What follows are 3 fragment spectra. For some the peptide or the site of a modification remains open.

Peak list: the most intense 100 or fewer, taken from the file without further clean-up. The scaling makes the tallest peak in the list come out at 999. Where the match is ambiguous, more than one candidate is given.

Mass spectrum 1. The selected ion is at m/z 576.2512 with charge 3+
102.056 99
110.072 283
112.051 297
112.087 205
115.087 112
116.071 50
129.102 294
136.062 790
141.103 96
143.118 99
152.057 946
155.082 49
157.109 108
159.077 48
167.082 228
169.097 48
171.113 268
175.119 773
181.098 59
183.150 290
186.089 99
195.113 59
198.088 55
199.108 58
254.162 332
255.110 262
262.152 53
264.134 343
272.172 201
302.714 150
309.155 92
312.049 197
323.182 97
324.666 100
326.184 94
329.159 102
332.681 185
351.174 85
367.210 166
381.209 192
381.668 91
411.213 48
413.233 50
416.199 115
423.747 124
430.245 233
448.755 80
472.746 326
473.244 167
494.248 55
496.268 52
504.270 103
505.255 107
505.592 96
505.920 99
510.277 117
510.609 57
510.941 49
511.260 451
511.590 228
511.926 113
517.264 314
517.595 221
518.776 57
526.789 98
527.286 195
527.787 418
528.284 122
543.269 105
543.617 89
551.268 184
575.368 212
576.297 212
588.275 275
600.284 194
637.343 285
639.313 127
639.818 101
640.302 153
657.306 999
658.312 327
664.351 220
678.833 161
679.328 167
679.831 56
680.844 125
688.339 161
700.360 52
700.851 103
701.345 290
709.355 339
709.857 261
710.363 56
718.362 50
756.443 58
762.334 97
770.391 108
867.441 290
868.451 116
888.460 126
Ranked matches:
- IGT(ph)GRNT(ph)PIGGGSHSR, 0.99
Modifications: phosphorylation on T3 and phosphorylation on T7
Intensity explained: 23%
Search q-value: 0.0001
Residues whose order the peaks leave open: I1-G2, T3-T7, G12-H14
Fragment assignments:
mz,ion
657.306,y7
175.119,y1
658.312,y7 isotope
867.441,y9
110.072,immonium H
171.113,b2
112.087,immonium R-NH3
600.284,y6
868.451,y9 isotope
770.391,y8
157.109,y1-H2O
543.269,y5
329.159,y7++
143.118,a2
762.334,b7-H3PO4
381.668,b7-H3PO4++
262.152,y2

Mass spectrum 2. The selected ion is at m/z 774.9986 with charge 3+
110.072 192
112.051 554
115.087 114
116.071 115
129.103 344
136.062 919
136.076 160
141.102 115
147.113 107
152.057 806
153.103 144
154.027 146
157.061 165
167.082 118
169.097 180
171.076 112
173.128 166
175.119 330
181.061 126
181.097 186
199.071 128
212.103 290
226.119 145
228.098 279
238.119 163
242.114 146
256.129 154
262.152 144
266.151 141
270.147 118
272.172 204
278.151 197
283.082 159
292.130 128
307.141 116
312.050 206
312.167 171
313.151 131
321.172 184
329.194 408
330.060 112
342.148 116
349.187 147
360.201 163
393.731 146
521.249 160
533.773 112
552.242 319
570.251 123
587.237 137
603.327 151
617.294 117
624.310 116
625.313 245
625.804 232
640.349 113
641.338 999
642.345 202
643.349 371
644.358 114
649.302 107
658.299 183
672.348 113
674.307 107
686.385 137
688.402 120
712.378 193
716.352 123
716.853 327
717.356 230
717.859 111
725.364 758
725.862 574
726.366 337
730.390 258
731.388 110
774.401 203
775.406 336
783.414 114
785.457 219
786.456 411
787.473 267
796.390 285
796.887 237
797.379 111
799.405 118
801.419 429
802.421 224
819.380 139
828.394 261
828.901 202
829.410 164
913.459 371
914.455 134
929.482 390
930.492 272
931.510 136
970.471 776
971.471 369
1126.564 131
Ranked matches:
- SSASS(ph)PAPPM(ox)GMGVGGGSAPNTPGR, 0.35
- S(ph)SASSPAPPMGM(ox)GVGGGSAPNTPGR, 0.20
- S(ph)SASSPAPPM(ox)GMGVGGGSAPNTPGR, 0.15
- SS(ph)ASSPAPPM(ox)GMGVGGGSAPNTPGR, 0.10
Fragment assignments, taking the likeliest candidate:
mz,ion
641.338,y6
970.471,y11
329.194,y3
913.459,y10
971.471,y11 isotope
175.119,y1
796.390,y18-CH4SO++
228.098,b3-H2O
828.394,y18++
796.887,y18-CH4SO++ isotope
642.345,y6 isotope
828.901,y18++ isotope
712.378,y7
321.172,y6++
312.167,y3-NH3
157.061,b2-H2O
829.410,y18++ 2nd isotope
238.119,int(SAP-H2O)
256.129,int(SAP)
266.151,int(PAP)
819.380,y18-H2O++
587.237,int(PPM(ox)GMG)
914.455,y10 isotope
1126.564,y13
313.151,int(PNT)
570.251,b7-H3PO4
799.405,y8
342.148,int(PPM(ox))
624.310,y6-NH3
649.302,y15-NH3++

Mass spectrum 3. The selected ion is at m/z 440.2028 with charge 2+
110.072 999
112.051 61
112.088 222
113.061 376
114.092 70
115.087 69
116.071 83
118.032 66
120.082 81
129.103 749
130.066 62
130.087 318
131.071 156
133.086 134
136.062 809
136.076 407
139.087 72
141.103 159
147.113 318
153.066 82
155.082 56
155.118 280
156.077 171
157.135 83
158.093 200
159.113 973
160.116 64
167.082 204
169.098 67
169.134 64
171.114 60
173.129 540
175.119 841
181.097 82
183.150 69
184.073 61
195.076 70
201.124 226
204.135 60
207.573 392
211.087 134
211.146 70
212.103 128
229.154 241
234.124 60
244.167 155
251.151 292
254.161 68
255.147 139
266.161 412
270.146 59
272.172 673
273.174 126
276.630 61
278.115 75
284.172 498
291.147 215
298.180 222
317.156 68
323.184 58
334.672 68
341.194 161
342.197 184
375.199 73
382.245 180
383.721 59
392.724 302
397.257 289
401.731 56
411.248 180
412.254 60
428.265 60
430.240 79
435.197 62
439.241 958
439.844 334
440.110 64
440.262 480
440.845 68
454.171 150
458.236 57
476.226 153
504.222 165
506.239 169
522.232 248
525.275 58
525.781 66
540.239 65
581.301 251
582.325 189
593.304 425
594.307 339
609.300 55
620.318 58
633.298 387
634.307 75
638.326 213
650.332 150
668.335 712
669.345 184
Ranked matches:
- ISS(ph)DIHK, 0.95
Modifications: phosphorylation on S3
Intensity explained: 25%
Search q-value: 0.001
Residues whose order the peaks leave open: I1-S2, S3-D4
Fragment assignments:
mz,ion
110.072,immonium H
129.103,y1-H2O
668.335,y6-H3PO4
173.129,a2
284.172,y2
266.161,y2-H2O
130.087,y1-NH3
147.113,y1
397.257,y3
581.301,y5-H3PO4
201.124,b2
334.672,y6-H3PO4++
270.146,b3-H3PO4

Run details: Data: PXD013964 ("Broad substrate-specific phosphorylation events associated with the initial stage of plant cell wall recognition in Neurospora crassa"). Organism(s): Neurospora crassa. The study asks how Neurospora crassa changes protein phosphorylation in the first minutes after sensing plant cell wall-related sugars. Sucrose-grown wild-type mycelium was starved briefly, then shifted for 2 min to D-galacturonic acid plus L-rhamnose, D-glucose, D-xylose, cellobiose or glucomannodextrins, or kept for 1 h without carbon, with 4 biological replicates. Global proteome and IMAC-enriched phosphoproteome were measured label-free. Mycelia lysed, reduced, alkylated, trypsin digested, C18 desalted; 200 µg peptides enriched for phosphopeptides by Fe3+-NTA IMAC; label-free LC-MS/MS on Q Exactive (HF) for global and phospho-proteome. The peptides result from digestion with trypsin.